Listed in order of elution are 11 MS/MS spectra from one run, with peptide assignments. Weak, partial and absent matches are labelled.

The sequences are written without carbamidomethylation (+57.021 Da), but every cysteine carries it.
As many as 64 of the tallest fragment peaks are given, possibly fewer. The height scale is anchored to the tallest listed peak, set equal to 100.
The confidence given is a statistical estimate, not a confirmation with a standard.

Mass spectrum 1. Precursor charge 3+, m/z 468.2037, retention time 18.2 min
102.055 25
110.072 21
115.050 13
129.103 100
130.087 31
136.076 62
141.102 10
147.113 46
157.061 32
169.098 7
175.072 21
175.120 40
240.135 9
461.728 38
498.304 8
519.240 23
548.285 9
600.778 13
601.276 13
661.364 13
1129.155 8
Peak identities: none made
Proposed peptides: unassigned

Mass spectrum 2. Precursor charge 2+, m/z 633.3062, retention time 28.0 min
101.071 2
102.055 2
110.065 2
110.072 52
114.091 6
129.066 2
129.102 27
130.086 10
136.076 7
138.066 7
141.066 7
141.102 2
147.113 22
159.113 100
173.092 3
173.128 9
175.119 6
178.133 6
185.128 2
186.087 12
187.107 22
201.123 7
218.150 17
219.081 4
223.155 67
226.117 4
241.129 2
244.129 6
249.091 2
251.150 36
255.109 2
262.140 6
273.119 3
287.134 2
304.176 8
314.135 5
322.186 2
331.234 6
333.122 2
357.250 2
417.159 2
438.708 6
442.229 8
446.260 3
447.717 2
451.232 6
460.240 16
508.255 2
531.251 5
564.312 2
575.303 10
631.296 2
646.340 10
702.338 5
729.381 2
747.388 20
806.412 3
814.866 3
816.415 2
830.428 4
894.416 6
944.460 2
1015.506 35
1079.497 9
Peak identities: none made
Proposed peptides: unassigned

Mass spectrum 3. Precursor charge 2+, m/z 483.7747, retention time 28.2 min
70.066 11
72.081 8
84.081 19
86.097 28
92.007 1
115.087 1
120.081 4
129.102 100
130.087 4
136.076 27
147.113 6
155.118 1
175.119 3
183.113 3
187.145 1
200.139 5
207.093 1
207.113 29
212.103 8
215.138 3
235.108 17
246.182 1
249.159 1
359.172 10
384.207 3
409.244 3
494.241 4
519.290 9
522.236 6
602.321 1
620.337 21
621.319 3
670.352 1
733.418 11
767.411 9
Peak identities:
147.11 y1
246.18 y2
409.24 y3
670.35 y5
767.41 y6
384.21 y6²⁺
200.14 b2
129.10 y1-H2O
130.09 y1-NH3
183.11 b2-NH3
359.17 PNF internal
522.24 PNFY internal
70.07 imm P
72.08 imm V
84.08 imm K-NH3
120.08 imm F
136.08 imm Y
Proposed peptides:
- AKPNFYVK	highly likely
Residues the ladder does not order: A1-K2, N4-F5

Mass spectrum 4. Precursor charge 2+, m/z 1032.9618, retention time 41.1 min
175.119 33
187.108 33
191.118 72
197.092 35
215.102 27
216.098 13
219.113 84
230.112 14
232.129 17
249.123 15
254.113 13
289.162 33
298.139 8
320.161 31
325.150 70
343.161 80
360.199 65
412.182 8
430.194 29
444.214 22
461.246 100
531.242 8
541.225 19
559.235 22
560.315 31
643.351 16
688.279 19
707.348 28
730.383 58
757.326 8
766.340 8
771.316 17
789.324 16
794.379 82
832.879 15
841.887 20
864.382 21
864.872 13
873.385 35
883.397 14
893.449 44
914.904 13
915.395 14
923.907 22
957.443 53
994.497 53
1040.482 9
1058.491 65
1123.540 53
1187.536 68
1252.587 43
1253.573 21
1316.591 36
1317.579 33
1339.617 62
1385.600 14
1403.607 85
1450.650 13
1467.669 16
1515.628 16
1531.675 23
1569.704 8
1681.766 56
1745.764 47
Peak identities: none made
Proposed peptides: no reliable match

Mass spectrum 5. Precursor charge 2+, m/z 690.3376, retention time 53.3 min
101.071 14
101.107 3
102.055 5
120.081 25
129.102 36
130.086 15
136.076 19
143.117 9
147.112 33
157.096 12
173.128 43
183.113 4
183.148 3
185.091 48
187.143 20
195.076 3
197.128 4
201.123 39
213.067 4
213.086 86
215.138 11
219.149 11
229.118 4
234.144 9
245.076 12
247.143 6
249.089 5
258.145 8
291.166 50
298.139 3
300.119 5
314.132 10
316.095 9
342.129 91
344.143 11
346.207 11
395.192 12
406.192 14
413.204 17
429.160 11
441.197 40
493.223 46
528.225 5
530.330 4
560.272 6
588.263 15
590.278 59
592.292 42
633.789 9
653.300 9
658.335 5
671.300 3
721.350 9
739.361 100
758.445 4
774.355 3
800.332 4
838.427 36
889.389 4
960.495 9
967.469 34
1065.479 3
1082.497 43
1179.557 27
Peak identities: none made
Proposed peptides: none found

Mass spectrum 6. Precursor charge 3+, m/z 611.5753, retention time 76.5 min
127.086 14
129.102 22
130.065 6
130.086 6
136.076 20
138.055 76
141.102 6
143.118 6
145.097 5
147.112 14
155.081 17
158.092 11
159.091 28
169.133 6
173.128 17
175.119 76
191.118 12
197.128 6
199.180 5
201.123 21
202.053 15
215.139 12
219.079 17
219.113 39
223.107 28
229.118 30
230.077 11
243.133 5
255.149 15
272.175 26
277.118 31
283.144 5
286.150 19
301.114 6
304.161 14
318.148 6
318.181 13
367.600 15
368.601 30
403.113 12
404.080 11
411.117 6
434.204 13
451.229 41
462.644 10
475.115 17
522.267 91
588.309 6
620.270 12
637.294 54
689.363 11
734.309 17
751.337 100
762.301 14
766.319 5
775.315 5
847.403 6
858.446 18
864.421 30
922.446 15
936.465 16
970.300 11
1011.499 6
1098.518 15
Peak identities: none made
Proposed peptides: unidentified

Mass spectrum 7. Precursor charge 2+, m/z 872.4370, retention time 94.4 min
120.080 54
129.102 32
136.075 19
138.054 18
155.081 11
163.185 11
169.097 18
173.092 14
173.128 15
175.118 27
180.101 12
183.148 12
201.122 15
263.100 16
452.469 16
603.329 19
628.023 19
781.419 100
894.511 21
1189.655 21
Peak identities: none made
Proposed peptides: unassigned

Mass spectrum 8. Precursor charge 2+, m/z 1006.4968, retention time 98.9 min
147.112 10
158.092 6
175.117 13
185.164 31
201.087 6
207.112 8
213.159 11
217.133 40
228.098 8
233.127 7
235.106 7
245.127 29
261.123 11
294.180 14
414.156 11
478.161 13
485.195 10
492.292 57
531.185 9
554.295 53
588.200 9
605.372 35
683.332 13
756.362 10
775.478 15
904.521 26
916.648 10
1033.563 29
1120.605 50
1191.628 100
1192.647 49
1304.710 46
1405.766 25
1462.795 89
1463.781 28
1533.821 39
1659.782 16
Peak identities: none made
Proposed peptides: none found
Part of the spectrum fits: SGM(+15.99)GEAGTLASEEAVIGFLR, charge 2, m/z 1005.99; its peaks: y1 175.12, b5 478.16, y4 492.29, y7 775.48, y8 904.52, y9 1033.56, y10 1120.61, y13 1405.77, y14 1462.80, y15 1533.82

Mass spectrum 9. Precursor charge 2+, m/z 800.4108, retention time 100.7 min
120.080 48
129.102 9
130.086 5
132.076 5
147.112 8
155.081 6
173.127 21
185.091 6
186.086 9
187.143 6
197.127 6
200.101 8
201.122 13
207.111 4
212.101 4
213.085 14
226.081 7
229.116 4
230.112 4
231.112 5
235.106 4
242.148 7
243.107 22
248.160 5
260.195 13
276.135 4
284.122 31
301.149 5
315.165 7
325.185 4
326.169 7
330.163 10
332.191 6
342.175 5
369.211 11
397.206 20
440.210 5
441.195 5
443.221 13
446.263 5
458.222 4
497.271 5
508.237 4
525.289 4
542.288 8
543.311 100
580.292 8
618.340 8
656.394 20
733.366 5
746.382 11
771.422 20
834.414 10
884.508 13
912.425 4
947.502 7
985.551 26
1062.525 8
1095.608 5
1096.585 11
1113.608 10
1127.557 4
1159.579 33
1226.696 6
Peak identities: none made
Proposed peptides: unassigned
Part of the spectrum fits: SLNQVGQFTAQIQTLDIPGEIK, charge 3, m/z 800.76; its peaks: y1 147.11, b2 201.12, y2 260.20, b3 315.17, b4 443.22, y4 446.26, y5 543.31, y6 656.39, y7 771.42, y8 884.51, y9 985.55, y10 1113.61, y11 1226.70

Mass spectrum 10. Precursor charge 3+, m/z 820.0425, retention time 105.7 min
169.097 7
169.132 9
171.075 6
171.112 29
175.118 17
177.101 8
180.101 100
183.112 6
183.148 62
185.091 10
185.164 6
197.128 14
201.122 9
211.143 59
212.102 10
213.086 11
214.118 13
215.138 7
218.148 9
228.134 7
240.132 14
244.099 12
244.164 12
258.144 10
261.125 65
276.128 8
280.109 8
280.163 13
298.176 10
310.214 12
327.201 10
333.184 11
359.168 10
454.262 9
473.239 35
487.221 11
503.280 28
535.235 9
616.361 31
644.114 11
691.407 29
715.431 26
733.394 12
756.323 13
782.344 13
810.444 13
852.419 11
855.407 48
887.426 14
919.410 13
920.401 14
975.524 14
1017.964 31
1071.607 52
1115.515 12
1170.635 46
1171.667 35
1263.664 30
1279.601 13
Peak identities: none made
Proposed peptides: not identified

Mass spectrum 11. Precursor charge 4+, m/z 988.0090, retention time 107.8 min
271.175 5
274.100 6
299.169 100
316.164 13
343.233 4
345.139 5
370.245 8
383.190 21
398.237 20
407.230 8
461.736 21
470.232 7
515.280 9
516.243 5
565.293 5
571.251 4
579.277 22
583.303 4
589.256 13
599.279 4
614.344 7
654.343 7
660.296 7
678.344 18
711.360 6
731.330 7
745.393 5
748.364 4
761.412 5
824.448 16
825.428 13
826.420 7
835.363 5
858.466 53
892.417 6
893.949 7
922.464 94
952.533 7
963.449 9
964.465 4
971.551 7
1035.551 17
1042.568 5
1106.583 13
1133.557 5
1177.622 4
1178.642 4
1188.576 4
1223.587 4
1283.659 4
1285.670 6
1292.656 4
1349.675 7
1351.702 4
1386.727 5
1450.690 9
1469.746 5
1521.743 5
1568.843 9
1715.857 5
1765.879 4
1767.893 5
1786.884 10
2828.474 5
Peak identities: none made
Proposed peptides: no confident match

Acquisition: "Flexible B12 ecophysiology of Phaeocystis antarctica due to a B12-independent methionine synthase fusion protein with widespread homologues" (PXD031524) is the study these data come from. The sample was prepared from Phaeocystis antarctica. Digestion: trypsin. MS used: Q Exactive.